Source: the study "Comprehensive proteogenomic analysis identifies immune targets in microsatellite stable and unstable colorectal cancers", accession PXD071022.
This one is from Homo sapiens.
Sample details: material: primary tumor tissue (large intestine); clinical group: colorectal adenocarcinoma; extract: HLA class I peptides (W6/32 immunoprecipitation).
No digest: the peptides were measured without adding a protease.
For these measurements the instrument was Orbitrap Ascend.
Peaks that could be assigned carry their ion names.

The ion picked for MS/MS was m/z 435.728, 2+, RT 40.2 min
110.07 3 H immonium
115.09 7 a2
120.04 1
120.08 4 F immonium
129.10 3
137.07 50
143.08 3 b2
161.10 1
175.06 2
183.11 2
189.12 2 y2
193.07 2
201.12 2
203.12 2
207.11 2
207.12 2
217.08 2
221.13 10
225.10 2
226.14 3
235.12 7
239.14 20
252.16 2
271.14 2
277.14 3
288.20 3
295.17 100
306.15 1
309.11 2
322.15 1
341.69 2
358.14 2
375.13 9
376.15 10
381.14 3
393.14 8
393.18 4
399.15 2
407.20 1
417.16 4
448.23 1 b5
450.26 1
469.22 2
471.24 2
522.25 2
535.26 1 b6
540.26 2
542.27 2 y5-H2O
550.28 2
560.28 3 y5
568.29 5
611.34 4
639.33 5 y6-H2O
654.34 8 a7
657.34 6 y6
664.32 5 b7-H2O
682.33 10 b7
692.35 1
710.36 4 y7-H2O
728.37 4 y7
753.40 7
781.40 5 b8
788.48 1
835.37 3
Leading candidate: AAAPHSFVA
Estimated probability: 0.99
Molecular formula: C40H59N11O11
Calculated monoisotopic mass: 869.4396 Da
Source protein: Bone morphogenetic protein 7 (BMP7, P18075)
Residues: 8-16
Organism: Homo sapiens
Order not shown by the fragments: none